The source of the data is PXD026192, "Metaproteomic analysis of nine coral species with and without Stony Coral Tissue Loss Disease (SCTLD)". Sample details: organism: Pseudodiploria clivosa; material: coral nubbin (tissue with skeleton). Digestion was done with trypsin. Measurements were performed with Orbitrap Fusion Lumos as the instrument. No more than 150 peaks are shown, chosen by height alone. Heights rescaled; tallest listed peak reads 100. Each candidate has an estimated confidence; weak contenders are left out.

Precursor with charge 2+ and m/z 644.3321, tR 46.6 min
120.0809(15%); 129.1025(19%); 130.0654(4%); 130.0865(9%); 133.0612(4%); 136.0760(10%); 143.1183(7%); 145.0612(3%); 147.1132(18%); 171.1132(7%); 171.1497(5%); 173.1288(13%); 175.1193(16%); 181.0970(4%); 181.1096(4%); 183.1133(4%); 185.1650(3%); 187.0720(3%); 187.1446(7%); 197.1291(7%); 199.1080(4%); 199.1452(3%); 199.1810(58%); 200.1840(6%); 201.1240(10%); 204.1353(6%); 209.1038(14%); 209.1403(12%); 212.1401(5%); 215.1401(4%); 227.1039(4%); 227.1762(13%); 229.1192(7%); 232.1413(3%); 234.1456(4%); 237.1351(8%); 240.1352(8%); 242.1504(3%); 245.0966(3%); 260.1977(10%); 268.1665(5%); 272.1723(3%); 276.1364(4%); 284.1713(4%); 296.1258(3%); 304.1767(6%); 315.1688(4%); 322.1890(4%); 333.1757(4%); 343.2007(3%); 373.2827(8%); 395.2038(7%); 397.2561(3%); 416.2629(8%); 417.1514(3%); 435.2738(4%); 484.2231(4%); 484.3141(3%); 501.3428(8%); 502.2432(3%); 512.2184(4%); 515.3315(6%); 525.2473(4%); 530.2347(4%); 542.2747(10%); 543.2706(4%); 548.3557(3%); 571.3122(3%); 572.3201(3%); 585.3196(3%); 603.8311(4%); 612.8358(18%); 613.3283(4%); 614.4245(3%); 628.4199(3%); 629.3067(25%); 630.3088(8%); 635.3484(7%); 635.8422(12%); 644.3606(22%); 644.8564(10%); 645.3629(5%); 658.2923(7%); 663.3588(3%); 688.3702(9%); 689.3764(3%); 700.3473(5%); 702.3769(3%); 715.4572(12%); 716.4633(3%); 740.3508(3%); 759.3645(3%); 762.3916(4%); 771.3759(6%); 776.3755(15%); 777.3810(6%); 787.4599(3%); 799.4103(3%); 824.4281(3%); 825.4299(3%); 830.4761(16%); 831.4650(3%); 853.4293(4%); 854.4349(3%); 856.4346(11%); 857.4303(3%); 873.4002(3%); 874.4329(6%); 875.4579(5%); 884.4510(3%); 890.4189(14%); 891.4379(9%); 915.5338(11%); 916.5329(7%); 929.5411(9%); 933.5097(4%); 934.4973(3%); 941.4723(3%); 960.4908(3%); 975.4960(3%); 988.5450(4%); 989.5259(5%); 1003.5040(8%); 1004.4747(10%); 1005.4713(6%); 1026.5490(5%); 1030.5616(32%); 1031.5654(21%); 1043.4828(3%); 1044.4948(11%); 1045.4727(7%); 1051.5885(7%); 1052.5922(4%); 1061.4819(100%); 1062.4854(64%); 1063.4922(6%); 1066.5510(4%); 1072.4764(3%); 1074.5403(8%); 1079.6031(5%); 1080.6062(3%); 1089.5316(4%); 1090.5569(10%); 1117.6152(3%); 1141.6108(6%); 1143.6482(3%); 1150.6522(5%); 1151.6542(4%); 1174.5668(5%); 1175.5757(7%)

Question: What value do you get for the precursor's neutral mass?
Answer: The calculation (m/z − 1.00728) × 2 returns 1286.650 Da.

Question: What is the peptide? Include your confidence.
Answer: LIGNNFSFGYR 99%

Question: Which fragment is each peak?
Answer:
  1061.4819 y9
  1062.4854 y9 13C
  199.1810 a2
  629.3067 y5
  175.1193 y1
  120.0809 immonium F
  776.3755 y6
  890.4189 y7
  227.1762 b2
  136.0760 immonium Y
  542.2747 y4
  630.3088 y5 13C
  395.2038 y3
  1175.5757 y10 13C
  777.3810 y6 13C
  1063.4922 y9 13C2
  200.1840 a2 13C
  1174.5668 y10
  525.2473 y4-17
  873.4002 y7-17
  1043.4828 y9-18
Apparently also in the isolation window: HALIIYDDLSK/2 at m/z 644.35, with y1 147.1132, b2 209.1038, y2 234.1456, b3 322.1890, b4 435.2738, b5 548.3557, y6 740.3508, y7 853.4293, b8 941.4723, y9 1079.6031